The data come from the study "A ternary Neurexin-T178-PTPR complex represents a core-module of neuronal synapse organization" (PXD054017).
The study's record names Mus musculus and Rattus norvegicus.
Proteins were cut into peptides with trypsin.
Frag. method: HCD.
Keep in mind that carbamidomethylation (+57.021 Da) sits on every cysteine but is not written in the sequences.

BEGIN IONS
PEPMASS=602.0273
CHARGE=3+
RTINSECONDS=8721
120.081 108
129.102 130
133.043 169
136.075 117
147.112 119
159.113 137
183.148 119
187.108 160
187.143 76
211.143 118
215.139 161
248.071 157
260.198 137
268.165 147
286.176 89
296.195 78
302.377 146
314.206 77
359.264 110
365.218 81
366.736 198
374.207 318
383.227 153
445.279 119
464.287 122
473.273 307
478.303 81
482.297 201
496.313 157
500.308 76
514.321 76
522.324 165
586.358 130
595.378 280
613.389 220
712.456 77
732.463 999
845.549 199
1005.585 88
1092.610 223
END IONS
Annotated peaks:
y1 +K 147.112
y2 +L 260.198
y3 +V 359.264
y4 +Y 522.324
y6 +PL 732.463
y6^2 366.736
y7 +L 845.549
y8 +C 1005.585
y9 +S 1092.610
b2 +VS 187.108
b3 +V 286.176
b5 +IT 500.308
b6 +L 613.389
b7 +V 712.456
y1-18 129.102
b3-18 268.165
b5-18 482.297
b6-18 595.378
a2 159.113
internal LP-28 183.148
internal IT-28 187.143
internal LP 211.143
internal IT 215.139
internal SC 248.071
internal VIT-18 296.195
internal VIT 314.206
internal PLY 374.207
internal PLYV 473.273
internal PLYVL 586.358
imm. C(cam) 133.043
imm. Y 136.075
Peptide: VSVITLVSCLPLYVLK
Probability correct: 99%
Next best: n/a
Modified residues: only the fixed ones
Elemental formula: C85H146N18O22S
Monoisotopic mass: 1803.0580 Da
Bonds covered: 12 of 15
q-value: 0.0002
Measured neutral mass: 1803.060 Da
Order not shown by the fragments: V1-S2, I4-T5, P11-L12